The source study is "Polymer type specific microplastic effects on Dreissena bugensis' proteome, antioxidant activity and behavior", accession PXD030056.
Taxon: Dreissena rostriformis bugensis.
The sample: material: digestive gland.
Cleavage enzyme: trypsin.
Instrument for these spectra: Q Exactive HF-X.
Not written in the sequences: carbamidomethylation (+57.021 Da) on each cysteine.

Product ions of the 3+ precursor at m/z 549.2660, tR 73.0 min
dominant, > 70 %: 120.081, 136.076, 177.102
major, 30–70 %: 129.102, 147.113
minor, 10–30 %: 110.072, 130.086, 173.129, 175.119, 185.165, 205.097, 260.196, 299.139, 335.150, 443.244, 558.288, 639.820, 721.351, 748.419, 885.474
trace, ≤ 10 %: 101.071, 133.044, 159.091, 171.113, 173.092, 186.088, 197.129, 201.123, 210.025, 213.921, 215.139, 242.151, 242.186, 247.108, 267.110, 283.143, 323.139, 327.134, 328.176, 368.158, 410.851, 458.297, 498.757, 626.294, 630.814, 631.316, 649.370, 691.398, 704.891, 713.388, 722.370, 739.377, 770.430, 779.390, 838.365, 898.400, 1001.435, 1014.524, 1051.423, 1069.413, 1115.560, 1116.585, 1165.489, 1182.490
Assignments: y1 +K 147.113; y2 +L 260.196; y7 691.398; y8 +G 748.419; y9 +H 885.474; y9^2+ 443.244; y10 +E 1014.524; y11 +T 1115.560; y11^2+ 558.288; y12^2+ +Y 639.820; y13^2+ +Y 721.351; b2 +GF 205.097; b3 +Y 368.158; y1-H2O 129.102; y1-NH3 130.086; y2-H2O 242.186; y10-H2O^2+ 498.757; y12-H2O^2+ 630.814; a2 177.102; int. SL-CO 173.129; int. SL 201.123; int. EH 267.110; int. YY-CO 299.139; int. YY 327.134; Imm-H 110.072; Imm-F 120.081; Imm-Y 136.076
Putative peptide: GFYYTEHGSGSSLLK
Chance of being right: 99%
Modifications: none
Precursor mass error: -1.3 ppm
Backbone bonds with an ion: 9 of 14
Source protein: galactosylceramidase (DPMN_066583, A0A9D3YXM8)
Location: 336-350
Neutral mass: 1644.776 Da